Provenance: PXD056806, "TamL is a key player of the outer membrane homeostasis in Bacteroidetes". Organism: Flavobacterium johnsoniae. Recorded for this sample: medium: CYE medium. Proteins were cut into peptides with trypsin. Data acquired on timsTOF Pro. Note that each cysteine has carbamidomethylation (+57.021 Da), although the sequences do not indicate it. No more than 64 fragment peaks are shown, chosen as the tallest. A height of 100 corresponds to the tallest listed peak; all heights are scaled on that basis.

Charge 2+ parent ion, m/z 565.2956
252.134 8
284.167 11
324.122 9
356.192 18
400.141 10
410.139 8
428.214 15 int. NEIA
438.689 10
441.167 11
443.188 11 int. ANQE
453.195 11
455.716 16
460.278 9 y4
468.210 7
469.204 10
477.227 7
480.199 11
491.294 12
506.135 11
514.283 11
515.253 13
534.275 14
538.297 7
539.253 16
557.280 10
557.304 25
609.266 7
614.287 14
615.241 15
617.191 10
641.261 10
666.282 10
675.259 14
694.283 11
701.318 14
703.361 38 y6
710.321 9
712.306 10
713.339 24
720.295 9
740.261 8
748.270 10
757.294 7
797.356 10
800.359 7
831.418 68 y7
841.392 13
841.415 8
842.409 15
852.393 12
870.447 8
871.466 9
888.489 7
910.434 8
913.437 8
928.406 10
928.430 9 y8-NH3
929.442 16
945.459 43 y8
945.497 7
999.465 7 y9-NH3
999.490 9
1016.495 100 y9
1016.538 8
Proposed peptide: IANQENEIAK (confidence 99%)
Mods: none
Monoisotopic mass: 1128.5775 Da
Error: -0.8 ppm
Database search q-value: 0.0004
Source protein: Outer membrane efflux protein (Fjoh_1353, A5FK84)
Organism: Flavobacterium johnsoniae
Precursor neutral mass: 1128.577 Da